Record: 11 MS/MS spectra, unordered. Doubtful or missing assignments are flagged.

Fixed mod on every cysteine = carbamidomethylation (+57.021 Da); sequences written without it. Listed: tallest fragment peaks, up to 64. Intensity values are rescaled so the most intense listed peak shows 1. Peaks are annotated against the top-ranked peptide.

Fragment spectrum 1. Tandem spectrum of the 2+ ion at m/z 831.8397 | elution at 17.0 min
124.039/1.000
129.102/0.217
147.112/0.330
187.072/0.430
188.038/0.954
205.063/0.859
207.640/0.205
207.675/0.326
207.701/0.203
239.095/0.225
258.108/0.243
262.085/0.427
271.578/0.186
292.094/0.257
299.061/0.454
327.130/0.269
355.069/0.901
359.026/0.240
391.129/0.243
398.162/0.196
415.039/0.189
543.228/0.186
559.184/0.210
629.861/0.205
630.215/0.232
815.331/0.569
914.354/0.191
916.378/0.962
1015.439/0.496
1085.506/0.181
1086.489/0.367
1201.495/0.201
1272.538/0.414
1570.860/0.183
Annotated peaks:
m/z 147.11: y1+ +K
m/z 1086.49: y10+
m/z 1201.50: y11+ +D
m/z 1272.54: y12+ +A
m/z 205.06: b2+ +GM[+15.9949]
m/z 262.09: b3+ +G
m/z 391.13: b4+ +E
m/z 129.10: y1-H2O+
m/z 327.13: b4-CH4SO+
m/z 559.18: b6-H2O+
m/z 258.11: internal GEA
Likeliest peptide: GM[+15.9949]GEADSVTGNTCGYK
Match confidence: good

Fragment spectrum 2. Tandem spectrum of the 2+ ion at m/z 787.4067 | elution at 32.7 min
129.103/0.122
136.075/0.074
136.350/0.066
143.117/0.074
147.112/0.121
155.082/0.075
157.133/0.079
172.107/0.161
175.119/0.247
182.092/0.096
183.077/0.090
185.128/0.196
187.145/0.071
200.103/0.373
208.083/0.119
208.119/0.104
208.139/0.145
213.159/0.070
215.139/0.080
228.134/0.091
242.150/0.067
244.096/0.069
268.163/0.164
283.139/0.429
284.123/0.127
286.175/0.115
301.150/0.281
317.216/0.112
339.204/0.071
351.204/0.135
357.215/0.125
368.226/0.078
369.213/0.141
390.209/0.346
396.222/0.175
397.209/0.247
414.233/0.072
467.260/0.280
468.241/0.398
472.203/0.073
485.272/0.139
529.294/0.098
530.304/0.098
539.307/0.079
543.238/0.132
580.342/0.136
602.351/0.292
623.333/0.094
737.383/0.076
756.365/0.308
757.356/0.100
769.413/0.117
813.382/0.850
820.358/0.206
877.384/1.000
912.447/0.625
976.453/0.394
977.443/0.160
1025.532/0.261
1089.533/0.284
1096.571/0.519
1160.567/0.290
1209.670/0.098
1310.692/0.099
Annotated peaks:
m/z 175.12: y1+ +R
m/z 390.21: y3+ +SQ
m/z 820.36: y7+
m/z 877.38: y8+ +G
m/z 976.45: y9+ +V
m/z 1089.53: y10+ +L
m/z 1160.57: y11+ +A
m/z 200.10: b2+ +QA
m/z 301.15: b3+ +T
m/z 414.23: b4+ +I
m/z 485.27: b5+ +A
m/z 756.37: y7-CH4SO+
m/z 813.38: y8-CH4SO+
m/z 912.45: y9-CH4SO+
m/z 1025.53: y10-CH4SO+
m/z 1096.57: y11-CH4SO+
m/z 182.09: b2-H2O+
m/z 183.08: b2-NH3+
m/z 283.14: b3-H2O+
m/z 284.12: b3-NH3+
m/z 396.22: b4-H2O+
m/z 397.21: b4-NH3+
m/z 467.26: b5-H2O+
m/z 468.24: b5-NH3+
m/z 580.34: b6-H2O+
m/z 172.11: a2+
m/z 155.08: internal GP
m/z 157.13: internal IA-CO
m/z 185.13: internal IA
m/z 187.15: internal TI-CO
m/z 213.16: internal LV
m/z 215.14: internal TI
m/z 268.16: internal ATI-H2O
m/z 286.18: internal ATI
m/z 357.22: internal ATIA
Likeliest peptide: QATIALVGPM[+15.9949]ADSQR
Match confidence: firm

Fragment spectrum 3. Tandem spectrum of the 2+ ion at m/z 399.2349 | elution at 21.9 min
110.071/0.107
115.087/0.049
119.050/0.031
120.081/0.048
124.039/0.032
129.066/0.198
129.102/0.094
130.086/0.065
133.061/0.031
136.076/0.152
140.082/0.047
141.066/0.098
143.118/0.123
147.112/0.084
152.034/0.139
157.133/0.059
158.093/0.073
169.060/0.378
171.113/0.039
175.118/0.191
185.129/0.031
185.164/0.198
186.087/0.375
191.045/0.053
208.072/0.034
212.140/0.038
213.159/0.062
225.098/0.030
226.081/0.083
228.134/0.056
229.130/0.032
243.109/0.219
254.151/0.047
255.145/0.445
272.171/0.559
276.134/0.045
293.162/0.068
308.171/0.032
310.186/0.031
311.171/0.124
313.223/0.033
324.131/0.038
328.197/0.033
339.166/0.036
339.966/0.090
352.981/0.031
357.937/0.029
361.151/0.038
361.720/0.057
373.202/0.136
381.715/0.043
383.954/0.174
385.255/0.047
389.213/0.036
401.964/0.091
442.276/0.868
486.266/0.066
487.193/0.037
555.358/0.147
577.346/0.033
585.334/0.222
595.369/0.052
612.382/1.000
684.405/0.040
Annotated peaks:
m/z 175.12: y1+ +R
m/z 272.17: y2+ +P
m/z 385.26: y3+ +I
m/z 442.28: y4+ +G
m/z 555.36: y5+ +I
m/z 612.38: y6+ +G
m/z 186.09: b2+ +GQ
m/z 243.11: b3+ +G
m/z 255.15: y2-NH3+
m/z 169.06: b2-NH3+
m/z 225.10: b3-H2O+
m/z 226.08: b3-NH3+
m/z 339.17: b4-NH3+
m/z 158.09: a2+
m/z 143.12: internal GI-CO
m/z 171.11: internal GI
m/z 228.13: internal GIG
Likeliest peptide: GQGIGIPR
Match confidence: good

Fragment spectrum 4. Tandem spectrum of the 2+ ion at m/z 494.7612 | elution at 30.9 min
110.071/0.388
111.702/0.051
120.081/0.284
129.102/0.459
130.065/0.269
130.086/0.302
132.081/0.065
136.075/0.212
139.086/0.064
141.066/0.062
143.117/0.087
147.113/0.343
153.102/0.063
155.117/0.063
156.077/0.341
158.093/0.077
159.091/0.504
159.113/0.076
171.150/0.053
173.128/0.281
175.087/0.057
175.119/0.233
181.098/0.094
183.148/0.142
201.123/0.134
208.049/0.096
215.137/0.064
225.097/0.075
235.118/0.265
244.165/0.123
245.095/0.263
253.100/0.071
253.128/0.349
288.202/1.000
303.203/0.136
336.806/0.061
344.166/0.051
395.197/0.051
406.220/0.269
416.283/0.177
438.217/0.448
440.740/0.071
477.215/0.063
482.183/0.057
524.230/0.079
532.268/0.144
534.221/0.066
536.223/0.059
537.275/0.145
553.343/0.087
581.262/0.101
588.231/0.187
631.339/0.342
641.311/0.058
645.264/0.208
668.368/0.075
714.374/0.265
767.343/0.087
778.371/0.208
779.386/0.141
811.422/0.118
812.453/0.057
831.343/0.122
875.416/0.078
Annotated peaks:
m/z 175.12: y1+ +R
m/z 288.20: y2+ +L
m/z 532.27: y4+ +ED
m/z 631.34: y5+ +V
m/z 778.37: y6+ +M[+15.9949]
m/z 875.42: y7+ +P
m/z 438.22: y7++
m/z 158.09: y1-NH3+
m/z 714.37: y6-CH4SO+
m/z 406.22: y7-CH4SO++
m/z 183.15: a2+
m/z 588.23: internal PM[+15.9949]VED
Likeliest peptide: LPM[+15.9949]VEDLR
Match confidence: good

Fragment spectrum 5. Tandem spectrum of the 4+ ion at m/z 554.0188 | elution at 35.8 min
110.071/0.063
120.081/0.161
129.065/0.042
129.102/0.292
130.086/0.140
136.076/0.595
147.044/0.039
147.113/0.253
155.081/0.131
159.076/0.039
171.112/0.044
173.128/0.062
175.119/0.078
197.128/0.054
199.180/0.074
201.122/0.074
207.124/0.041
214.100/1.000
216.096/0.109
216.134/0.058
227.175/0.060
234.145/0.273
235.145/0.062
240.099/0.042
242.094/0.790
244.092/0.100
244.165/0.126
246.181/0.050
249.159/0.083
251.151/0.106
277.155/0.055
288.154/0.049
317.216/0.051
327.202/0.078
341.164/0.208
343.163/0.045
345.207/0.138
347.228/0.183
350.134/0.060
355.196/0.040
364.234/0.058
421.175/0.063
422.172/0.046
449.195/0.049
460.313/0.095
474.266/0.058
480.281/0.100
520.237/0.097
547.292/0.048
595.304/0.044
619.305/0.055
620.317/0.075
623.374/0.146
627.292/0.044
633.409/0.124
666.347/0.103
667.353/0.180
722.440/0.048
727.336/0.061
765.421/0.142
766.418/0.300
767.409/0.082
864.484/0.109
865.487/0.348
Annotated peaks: no ion series assigned
Likeliest peptide: no reliable match

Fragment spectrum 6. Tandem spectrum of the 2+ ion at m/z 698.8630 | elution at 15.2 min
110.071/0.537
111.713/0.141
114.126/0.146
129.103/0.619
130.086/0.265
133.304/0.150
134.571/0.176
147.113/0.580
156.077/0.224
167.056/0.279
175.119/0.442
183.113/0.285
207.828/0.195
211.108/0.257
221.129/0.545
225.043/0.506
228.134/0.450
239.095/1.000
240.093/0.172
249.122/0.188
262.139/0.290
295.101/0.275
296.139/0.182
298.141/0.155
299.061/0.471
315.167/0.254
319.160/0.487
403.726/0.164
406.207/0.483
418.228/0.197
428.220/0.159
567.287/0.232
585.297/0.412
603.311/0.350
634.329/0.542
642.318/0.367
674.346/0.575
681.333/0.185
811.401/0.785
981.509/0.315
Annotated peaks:
m/z 147.11: y1+ +K
m/z 262.14: y2+ +D
m/z 319.16: y3+ +G
m/z 418.23: y4+ +V
m/z 603.31: y6+ +AN
m/z 674.35: y7+ +A
m/z 811.40: y8+ +H
m/z 406.21: y8++
m/z 981.51: y10+ +GL
m/z 585.30: y12++ +ST
m/z 642.32: y13++ +N
m/z 228.13: b2+ +LN
m/z 315.17: b3+ +S
m/z 129.10: y1-H2O+
m/z 130.09: y1-NH3+
m/z 211.11: b2-NH3+
m/z 298.14: b3-NH3+
m/z 110.07: imm(H)
Likeliest peptide: LNSTGLHAANVGDK
Match confidence: firm

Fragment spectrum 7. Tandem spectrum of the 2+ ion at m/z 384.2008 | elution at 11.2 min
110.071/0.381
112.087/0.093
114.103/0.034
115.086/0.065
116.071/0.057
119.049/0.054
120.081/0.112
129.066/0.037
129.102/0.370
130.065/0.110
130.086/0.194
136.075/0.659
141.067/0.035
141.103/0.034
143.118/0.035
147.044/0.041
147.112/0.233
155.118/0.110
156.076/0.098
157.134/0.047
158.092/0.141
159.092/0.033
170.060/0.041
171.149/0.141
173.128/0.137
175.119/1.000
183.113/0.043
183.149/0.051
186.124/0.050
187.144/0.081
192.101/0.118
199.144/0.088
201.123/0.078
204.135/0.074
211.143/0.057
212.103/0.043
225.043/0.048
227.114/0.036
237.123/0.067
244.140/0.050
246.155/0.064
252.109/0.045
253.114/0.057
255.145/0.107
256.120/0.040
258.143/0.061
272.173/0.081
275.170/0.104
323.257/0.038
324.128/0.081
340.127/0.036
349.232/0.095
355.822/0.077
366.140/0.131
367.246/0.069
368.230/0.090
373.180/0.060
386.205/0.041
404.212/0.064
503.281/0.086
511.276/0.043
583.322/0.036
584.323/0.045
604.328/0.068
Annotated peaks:
m/z 147.11: y1+ +K
m/z 204.14: y2+ +G
m/z 275.17: y3+ +A
m/z 404.21: y4+ +E
m/z 503.28: y5+ +V
m/z 604.33: y6+ +T
m/z 129.10: y1-H2O+
m/z 130.09: y1-NH3+
m/z 186.12: y2-H2O+
m/z 258.14: y3-NH3+
m/z 386.21: y4-H2O+
m/z 237.12: a2+
m/z 136.08: imm(Y)
Likeliest peptide: YTVEAGK
Match confidence: good

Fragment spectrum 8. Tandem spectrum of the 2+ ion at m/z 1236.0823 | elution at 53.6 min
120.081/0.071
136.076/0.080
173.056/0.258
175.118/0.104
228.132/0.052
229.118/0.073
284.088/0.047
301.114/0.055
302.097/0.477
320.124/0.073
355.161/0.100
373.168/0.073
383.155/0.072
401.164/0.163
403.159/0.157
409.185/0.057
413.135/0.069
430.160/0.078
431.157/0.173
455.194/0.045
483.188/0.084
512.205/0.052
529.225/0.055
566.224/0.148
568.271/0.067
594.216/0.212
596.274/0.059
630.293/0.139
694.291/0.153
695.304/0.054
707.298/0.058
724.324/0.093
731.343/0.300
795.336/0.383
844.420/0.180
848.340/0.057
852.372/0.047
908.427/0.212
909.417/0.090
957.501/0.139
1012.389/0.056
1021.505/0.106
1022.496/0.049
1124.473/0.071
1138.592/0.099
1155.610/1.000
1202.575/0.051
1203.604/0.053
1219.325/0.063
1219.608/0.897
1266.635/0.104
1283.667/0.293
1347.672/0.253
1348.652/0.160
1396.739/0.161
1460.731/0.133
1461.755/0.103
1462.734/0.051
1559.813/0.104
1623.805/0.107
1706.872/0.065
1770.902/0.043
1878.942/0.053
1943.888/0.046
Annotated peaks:
m/z 175.12: y1+ +R
m/z 409.19: y3+ +SM[+15.9949]
m/z 694.29: y6+ +GNN
m/z 795.34: y7+ +T
m/z 908.43: y8+ +I
m/z 1021.51: y9+ +L
m/z 1219.61: y11+ +PT
m/z 1347.67: y12+ +Q
m/z 1460.73: y13+ +L
m/z 1623.81: y14+ +Y
m/z 1770.90: y15+ +F
m/z 173.06: b2+ +GD
m/z 302.10: b3+ +E
m/z 401.16: b4+ +V
m/z 529.23: b5+ +Q
m/z 630.29: y6-CH4SO+
m/z 731.34: y7-CH4SO+
m/z 844.42: y8-CH4SO+
m/z 1155.61: y11-CH4SO+
m/z 1202.58: y11-NH3+
m/z 1283.67: y12-CH4SO+
m/z 1559.81: y14-CH4SO+
m/z 1706.87: y15-CH4SO+
m/z 284.09: b3-H2O+
m/z 383.16: b4-H2O+
m/z 512.21: b5-NH3+
m/z 373.17: a4+
m/z 228.13: internal VQ
m/z 229.12: internal EV
m/z 120.08: imm(F)
m/z 136.08: imm(Y)
Likeliest peptide: GDEVQNGFYLQPTLITGNNSM[+15.9949]R via the M+1 peak
Match confidence: good

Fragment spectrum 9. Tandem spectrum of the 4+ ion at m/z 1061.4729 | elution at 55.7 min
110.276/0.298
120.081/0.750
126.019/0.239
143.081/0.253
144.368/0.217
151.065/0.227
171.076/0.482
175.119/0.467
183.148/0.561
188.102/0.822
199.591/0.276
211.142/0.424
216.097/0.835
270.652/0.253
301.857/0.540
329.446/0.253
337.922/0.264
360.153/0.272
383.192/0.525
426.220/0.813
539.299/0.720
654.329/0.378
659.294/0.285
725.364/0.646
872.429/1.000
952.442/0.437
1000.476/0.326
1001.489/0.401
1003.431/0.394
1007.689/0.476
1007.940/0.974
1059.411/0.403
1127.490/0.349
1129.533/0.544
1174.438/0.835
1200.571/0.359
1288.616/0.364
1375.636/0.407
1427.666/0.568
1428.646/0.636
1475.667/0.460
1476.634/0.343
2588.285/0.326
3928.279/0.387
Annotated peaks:
m/z 175.12: y1+ +R
m/z 426.22: y3+ +HN
m/z 539.30: y4+ +L
m/z 654.33: y5+ +D
m/z 725.36: y6+ +A
m/z 872.43: y7+ +F
m/z 1000.48: y8+ +Q
m/z 1129.53: y9+ +E
m/z 1200.57: y10+ +A
m/z 1475.67: y13+ +TSS
m/z 1127.49: y20++
m/z 1427.67: y25++
m/z 1007.69: y38++++
m/z 216.10: b2+ +NT
m/z 188.10: a2+
m/z 183.15: internal PL-CO
m/z 211.14: internal PL
m/z 360.15: internal DPF
m/z 383.19: internal PLGD
m/z 120.08: imm(F)
m/z 1007.94: y38++++ isotope
Likeliest peptide: NTPLGDGGSSGSDEDPFDIKDQSAETFTSSAEQFADLHNR
Match confidence: good

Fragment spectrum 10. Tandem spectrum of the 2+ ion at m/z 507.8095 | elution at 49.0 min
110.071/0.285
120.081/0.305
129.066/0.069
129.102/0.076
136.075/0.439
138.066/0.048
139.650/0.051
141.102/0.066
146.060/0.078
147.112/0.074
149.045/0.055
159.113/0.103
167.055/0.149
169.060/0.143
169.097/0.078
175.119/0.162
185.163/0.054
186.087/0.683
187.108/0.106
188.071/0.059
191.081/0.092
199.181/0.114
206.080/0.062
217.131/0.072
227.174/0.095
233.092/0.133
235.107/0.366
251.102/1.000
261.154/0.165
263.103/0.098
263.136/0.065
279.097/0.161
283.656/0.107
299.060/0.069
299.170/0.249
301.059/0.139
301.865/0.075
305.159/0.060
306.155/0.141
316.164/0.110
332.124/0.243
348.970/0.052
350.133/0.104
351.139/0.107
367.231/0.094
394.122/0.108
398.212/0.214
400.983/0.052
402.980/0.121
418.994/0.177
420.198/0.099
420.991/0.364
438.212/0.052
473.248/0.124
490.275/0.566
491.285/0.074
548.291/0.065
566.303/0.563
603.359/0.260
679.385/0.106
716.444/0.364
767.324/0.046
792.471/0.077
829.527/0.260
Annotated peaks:
m/z 175.12: y1+ +R
m/z 490.28: y4+ +PAF
m/z 603.36: y5+ +L
m/z 716.44: y6+ +L
m/z 829.53: y7+ +L
m/z 186.09: b2+ +GQ
m/z 299.17: b3+ +L
m/z 305.16: y2-NH3+
m/z 473.25: y4-NH3+
m/z 169.06: b2-NH3+
m/z 316.16: internal PAF
m/z 120.08: imm(F)
Likeliest peptide: GQLLLPAFR
Match confidence: good

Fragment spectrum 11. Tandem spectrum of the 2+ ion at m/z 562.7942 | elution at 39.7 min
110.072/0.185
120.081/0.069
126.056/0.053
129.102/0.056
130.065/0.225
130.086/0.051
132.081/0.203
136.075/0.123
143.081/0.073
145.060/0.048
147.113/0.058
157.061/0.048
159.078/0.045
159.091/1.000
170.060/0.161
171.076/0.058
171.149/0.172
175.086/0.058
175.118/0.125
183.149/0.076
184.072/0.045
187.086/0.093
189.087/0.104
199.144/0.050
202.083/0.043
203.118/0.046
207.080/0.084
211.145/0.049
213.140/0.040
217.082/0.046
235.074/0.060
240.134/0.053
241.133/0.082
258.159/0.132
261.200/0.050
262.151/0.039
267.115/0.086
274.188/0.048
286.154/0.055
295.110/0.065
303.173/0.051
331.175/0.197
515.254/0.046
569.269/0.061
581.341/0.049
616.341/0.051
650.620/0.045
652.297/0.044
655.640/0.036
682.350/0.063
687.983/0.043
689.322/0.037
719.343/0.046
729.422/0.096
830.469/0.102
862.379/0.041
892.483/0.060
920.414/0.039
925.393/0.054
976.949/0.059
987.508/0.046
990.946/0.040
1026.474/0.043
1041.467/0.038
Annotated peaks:
m/z 175.12: y1+ +R
m/z 274.19: y2+ +V
m/z 616.34: y5+ +NVE
m/z 729.42: y6+ +I
m/z 830.47: y7+ +T
m/z 295.11: b2+ +M[+15.9949]F
m/z 267.12: a2+
m/z 120.08: imm(F)
Likeliest peptide: M[+15.9949]FTINVEVR
Match confidence: fair

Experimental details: Proteins were cut into peptides with trypsin. The spectra come from Q Exactive, and fragmentation was by HCD.